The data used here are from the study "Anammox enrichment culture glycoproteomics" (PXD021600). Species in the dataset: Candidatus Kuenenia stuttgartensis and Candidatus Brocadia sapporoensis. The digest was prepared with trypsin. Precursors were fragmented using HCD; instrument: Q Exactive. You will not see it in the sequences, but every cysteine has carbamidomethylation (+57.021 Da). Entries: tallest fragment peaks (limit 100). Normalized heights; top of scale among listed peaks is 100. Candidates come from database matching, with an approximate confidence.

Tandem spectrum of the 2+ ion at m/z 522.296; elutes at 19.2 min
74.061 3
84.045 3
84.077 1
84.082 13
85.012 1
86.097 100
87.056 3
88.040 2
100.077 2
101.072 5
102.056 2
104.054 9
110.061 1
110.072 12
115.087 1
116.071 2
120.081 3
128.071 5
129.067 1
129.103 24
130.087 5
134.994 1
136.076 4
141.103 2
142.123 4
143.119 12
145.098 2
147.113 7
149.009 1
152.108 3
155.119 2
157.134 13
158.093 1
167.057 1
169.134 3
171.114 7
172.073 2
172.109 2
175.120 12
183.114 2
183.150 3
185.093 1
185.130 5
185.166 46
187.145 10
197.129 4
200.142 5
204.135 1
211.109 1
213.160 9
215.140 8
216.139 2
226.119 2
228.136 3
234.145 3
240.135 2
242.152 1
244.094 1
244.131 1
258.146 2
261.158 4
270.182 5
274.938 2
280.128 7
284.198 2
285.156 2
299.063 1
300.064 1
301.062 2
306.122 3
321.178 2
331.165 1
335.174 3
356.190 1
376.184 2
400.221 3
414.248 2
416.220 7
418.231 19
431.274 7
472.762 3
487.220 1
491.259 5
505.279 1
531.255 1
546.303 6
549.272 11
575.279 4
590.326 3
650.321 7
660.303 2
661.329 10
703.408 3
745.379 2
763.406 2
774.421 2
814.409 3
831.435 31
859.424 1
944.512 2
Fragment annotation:
y1 +R	175.120
y3 +QK	431.274
y4 +D	546.303
y5 +D	661.329
y5^2	331.165
y6 +I	774.421
y7 +G	831.435
y7^2	416.220
y8 +I	944.512
y8^2	472.762
b2 +VI	213.160
b3 +G	270.182
y1-NH3	158.093
y3-NH3	414.248
y7-NH3	814.409
a2	185.166
IG-CO internal	143.119
IG internal	171.114
DQ internal	244.094
IGI internal	284.198
DDQK internal	487.220
Imm-Q-NH3	84.045
Imm-K-NH3	84.082
Imm-L/I	86.097
Imm-D	88.040
Imm-Q	101.072
Best match: VIGIDDQKR - near certain, 99%
Formula: C44H78N14O15
Calculated mass: 1042.5771 Da
Intensity explained: 52%